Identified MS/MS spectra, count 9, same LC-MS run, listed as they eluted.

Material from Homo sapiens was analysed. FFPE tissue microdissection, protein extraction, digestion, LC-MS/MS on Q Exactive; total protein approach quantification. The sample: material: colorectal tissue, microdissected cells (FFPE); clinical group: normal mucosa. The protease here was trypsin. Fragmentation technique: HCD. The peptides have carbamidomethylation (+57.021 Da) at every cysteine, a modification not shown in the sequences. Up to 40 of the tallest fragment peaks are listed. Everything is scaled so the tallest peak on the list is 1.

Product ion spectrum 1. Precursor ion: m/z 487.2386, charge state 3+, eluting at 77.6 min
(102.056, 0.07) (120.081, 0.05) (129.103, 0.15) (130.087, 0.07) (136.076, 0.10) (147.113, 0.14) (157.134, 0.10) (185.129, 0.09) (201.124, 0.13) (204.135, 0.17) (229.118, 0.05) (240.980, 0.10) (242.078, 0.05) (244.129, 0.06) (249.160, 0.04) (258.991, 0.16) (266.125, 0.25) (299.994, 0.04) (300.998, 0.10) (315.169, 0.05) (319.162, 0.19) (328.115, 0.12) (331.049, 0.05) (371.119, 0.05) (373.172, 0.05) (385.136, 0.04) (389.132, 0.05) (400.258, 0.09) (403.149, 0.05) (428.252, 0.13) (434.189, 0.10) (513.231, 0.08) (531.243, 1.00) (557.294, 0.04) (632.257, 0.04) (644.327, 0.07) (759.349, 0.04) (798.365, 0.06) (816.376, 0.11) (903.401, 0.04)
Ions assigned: 147.113 y1, 204.135 y2, 319.162 y3, 434.189 y4, 531.243 y5, 266.125 y5 2+, 644.327 y6, 759.349 y7, 903.401 y9, 185.129 b2, 428.252 b5, 557.294 b6, 816.376 b9, 129.103 y1-H2O, 130.087 y1-NH3, 513.231 y5-H2O, 798.365 b9-H2O, 157.134 a2, 400.258 a5, 201.124 internal VE-CO, 229.118 internal VE, 244.129 internal SGV, 315.169 internal ASGV, 328.115 internal PDD, 373.172 internal SGVE, 385.136 internal PDDG, 389.132 internal EGSD, 102.056 imm E
Call: LASGVEGSDIPDDGK, 0.99
Theoretical neutral mass: 1458.6838 Da | Backbone bonds with an ion: 10 of 14 | Precursor neutral mass: 1458.694 Da

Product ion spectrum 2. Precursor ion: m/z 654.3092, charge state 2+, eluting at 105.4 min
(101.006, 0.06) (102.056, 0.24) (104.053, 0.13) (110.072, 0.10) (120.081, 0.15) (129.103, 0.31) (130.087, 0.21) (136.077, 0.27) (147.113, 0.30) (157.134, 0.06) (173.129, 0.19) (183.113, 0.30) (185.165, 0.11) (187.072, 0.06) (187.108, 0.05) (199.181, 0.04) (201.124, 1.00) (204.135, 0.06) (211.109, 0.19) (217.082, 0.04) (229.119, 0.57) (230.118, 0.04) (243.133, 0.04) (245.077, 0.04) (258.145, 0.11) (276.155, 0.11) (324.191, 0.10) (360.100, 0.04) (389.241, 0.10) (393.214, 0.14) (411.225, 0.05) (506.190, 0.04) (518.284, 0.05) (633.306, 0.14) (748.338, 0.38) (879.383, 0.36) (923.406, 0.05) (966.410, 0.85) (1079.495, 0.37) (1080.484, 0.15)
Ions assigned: 147.113 y1, 276.155 y2, 389.241 y3, 518.284 y4, 633.306 y5, 748.338 y6, 879.383 y7, 966.410 y8, 1079.495 y9, 229.119 b2, 129.103 y1-H2O, 130.087 y1-NH3, 258.145 y2-H2O, 211.109 b2-H2O, 324.191 b3-H2O, 411.225 b4-H2O, 102.056 a1, 201.124 a2, 217.082 internal DE-CO, 243.133 internal EI, 245.077 internal DE, 104.053 imm M
Call: EVLSMDDEIQ(+0.98)K, 0.99
Theoretical neutral mass: 1306.5962 Da | Backbone bonds with an ion: 9 of 10 | Precursor neutral mass: 1306.604 Da

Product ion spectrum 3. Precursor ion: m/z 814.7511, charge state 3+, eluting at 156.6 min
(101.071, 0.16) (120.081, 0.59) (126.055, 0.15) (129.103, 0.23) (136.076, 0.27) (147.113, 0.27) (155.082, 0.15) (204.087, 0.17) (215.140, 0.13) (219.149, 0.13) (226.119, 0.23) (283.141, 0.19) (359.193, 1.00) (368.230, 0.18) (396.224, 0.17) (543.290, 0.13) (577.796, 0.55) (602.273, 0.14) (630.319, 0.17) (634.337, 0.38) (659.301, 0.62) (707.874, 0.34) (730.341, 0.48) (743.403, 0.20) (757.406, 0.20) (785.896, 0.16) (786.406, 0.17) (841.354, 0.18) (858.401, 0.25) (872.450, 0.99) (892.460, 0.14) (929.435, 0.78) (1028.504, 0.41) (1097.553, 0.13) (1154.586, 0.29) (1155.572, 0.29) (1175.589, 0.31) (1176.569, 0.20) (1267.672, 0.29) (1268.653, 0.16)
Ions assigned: 147.113 y1, 359.193 y3, 602.273 y6, 659.301 y7, 730.341 y8, 858.401 y9, 929.435 y10, 1028.504 y11, 1175.589 y12, 785.896 y17 2+, 630.319 b6, 743.403 b7, 872.450 b8, 1097.553 b11, 1154.586 b12, 577.796 b12 2+, 1267.672 b13, 634.337 b13 2+, 707.874 b14 2+, 757.406 b15 2+, 892.460 b18 2+, 129.103 y1-H2O, 155.082 internal PG, 226.119 internal PGA, 283.141 internal PGAG, 396.224 internal PGAGL, 543.290 internal PGAGLF, 101.071 imm Q, 120.081 imm F
Call: SSRGLELEPGAGLFVAQAGGADPDK, 0.99
Theoretical neutral mass: 2441.2187 Da | Backbone bonds with an ion: 14 of 24 | Precursor neutral mass: 2441.231 Da

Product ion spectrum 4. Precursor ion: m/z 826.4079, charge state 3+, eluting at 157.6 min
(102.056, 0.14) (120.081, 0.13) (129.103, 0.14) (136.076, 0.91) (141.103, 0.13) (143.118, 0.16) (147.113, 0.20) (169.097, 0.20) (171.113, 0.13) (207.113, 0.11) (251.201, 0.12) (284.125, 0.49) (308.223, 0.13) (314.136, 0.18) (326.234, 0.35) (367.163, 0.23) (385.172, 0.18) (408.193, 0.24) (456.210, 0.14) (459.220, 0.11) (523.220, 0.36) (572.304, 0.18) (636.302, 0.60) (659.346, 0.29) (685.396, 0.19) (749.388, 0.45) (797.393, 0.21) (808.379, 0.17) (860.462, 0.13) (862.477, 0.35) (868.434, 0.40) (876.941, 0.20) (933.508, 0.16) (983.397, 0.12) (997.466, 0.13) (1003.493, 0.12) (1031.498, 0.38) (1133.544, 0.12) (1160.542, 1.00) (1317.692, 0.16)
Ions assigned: 147.113 y1, 408.193 y3, 523.220 y4, 636.302 y5, 749.388 y6, 862.477 y7, 933.508 y8, 1317.692 y12, 659.346 y12 2+, 797.393 b6, 868.434 b7, 1031.498 b8, 1160.542 b9, 808.379 b14 2+, 129.103 y1-H2O, 459.220 y4-CH4SO, 572.304 y5-CH4SO, 141.103 internal PA-CO, 169.097 internal PA, 284.125 internal PAD, 385.172 internal PADT, 456.210 internal PADTA, 102.056 imm E, 136.076 imm Y
Call: YSNRLYAYEPADTALLLDNM(+15.99)K, 0.99
Theoretical neutral mass: 2476.1944 Da | Backbone bonds with an ion: 11 of 20 | Precursor neutral mass: 2476.202 Da

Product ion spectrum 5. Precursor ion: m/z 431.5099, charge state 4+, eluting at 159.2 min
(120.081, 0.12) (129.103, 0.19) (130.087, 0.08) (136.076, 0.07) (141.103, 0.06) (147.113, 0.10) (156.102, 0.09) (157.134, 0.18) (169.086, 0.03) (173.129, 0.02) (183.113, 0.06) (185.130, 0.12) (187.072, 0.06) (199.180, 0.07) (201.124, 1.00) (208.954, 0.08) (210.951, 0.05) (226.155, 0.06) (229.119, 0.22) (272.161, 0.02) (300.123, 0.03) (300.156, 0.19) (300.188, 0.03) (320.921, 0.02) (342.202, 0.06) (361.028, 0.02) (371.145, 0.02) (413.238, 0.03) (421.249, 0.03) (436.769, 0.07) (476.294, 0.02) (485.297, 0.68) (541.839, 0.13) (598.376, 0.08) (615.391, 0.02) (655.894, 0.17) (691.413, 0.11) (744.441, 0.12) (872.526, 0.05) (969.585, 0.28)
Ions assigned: 147.113 y1, 615.391 y5, 744.441 y6, 872.526 y7, 436.769 y7 2+, 969.585 y8, 485.297 y8 2+, 541.839 y9 2+, 598.376 y10 2+, 655.894 y11 2+, 691.413 y12 2+, 229.119 b2, 342.202 b3, 413.238 b4, 129.103 y1-H2O, 130.087 y1-NH3, 476.294 y8-H2O 2+, 201.124 a2, 157.134 internal LA-CO, 185.130 internal LA, 187.072 internal AD, 226.155 internal PK, 300.156 internal LAD
Call: DILADLIPKEQARIK, 0.99
Theoretical neutral mass: 1722.0040 Da | Backbone bonds with an ion: 10 of 14 | Precursor neutral mass: 1722.010 Da

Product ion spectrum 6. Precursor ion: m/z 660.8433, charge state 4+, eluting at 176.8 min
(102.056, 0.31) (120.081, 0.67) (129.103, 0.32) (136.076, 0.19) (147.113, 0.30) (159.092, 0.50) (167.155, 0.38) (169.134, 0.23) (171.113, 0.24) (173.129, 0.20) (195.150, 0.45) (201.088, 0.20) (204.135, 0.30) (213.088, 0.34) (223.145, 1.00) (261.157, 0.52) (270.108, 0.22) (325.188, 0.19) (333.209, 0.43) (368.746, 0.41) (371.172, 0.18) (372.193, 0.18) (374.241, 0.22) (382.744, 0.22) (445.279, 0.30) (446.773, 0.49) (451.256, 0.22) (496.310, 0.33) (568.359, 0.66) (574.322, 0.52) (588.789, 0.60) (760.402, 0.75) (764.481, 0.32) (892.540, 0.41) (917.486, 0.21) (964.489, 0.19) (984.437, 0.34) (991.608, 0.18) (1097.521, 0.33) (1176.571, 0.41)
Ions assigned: 147.113 y1, 204.135 y2, 261.157 y3, 374.241 y4, 445.279 y5, 223.145 y5 2+, 574.322 y6, 760.402 y7, 964.489 y9, 1176.571 y11, 588.789 y11 2+, 568.359 b5, 333.209 b6 2+, 764.481 b7, 382.744 b7 2+, 892.540 b8, 446.773 b8 2+, 991.608 b9, 496.310 b9 2+, 129.103 y1-H2O, 372.193 y7-NH3 2+, 195.150 b2-H2O, 171.113 internal VA, 201.088 internal AE, 213.088 internal PD, 270.108 internal PDG, 325.188 internal QPV, 102.056 imm E, 120.081 imm F, 159.092 imm W
Call: VLRAQPVQVAEGSEPDGFWEALGGK, 0.99
Theoretical neutral mass: 2639.3344 Da | Backbone bonds with an ion: 14 of 24 | Precursor neutral mass: 2639.344 Da

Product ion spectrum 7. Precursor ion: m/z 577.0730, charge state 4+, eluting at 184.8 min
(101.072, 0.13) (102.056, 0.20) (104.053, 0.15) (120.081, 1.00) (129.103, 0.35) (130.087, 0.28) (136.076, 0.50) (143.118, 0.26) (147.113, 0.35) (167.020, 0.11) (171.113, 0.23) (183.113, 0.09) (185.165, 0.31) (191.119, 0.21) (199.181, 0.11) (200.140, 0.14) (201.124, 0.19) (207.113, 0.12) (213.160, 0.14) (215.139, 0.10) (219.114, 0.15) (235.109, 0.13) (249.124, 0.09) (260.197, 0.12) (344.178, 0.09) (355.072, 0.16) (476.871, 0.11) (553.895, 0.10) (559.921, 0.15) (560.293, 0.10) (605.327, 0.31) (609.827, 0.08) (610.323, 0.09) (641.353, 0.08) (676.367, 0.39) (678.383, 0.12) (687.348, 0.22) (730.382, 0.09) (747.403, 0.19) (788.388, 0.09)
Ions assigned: 147.113 y1, 260.197 y2, 605.327 y6, 676.367 y7, 747.403 y8, 171.113 b2, 560.293 b11 2+, 609.827 b12 2+, 129.103 y1-H2O, 130.087 y1-NH3, 730.382 y8-NH3, 143.118 a2, 185.165 internal VI-CO, 191.119 internal AF-CO, 213.160 internal VI, 219.114 internal AF, 249.124 internal FT, 101.072 imm Q, 102.056 imm E, 120.081 imm F
Call: VAFTGSTEIGRVIQVAAGSSNLK, 0.90
Theoretical neutral mass: 2304.2438 Da | Backbone bonds with an ion: 8 of 22 | Precursor neutral mass: 2304.263 Da

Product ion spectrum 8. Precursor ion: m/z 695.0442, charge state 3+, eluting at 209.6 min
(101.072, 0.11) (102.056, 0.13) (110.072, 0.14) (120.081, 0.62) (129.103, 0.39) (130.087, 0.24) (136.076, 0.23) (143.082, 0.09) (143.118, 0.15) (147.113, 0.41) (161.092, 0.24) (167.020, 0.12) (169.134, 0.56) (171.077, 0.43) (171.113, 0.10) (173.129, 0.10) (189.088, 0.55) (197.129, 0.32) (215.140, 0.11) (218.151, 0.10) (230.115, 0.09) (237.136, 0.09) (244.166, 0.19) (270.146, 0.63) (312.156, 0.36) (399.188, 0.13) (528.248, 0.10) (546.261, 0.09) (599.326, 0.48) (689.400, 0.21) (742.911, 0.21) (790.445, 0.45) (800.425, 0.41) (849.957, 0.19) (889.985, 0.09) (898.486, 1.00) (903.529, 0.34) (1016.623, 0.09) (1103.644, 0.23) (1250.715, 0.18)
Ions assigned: 147.113 y1, 218.151 y2, 689.400 y6, 790.445 y7, 903.529 y8, 1103.644 y10, 1250.715 y11, 742.911 y13 2+, 800.425 y14 2+, 849.957 y15 2+, 898.486 y16 2+, 599.326 y16 3+, 189.088 b2, 129.103 y1-H2O, 130.087 y1-NH3, 171.077 b2-H2O, 270.146 b3-H2O, 161.092 a2, 143.118 internal VA-CO, 169.134 internal VP-CO, 171.113 internal VA, 197.129 internal VP, 215.140 internal LT, 312.156 internal PVD, 399.188 internal PVDS, 546.261 internal PVDSF, 102.056 imm E, 120.081 imm F
Call: TSVPVDSFFSLLTSERVAK, 0.99
Theoretical neutral mass: 2082.0997 Da | Backbone bonds with an ion: 12 of 18 | Precursor neutral mass: 2082.111 Da

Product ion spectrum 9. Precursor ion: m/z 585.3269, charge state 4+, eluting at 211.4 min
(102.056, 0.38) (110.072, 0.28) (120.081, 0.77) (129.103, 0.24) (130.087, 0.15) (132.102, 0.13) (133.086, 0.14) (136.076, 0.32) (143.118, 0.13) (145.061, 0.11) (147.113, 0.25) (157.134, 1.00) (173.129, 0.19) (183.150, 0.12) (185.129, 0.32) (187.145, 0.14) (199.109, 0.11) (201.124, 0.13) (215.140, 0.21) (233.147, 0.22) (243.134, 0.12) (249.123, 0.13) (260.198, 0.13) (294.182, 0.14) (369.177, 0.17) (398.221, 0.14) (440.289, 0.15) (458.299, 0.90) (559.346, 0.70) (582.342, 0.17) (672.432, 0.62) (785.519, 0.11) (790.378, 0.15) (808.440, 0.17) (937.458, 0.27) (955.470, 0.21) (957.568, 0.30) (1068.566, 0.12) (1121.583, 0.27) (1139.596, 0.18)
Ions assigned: 147.113 y1, 260.198 y2, 458.299 y4, 559.346 y5, 672.432 y6, 785.519 y7, 957.568 y9, 185.129 b2, 582.342 b5, 808.440 b7, 1139.596 b10, 129.103 y1-H2O, 130.087 y1-NH3, 440.289 y4-H2O, 1068.566 y19-H2O 2+, 1121.583 b10-H2O, 157.134 a2, 173.129 internal SI-CO, 187.145 internal LT-CO, 199.109 internal TP, 201.124 internal SI, 215.140 internal LT, 243.134 internal IE, 398.221 internal FLH, 102.056 imm E, 110.072 imm H, 120.081 imm F
Call: AIFLHPEPFSIEN(+0.98)GLLTPTLK, 0.98
Theoretical neutral mass: 2337.2620 Da | Backbone bonds with an ion: 11 of 20 | Precursor neutral mass: 2337.278 Da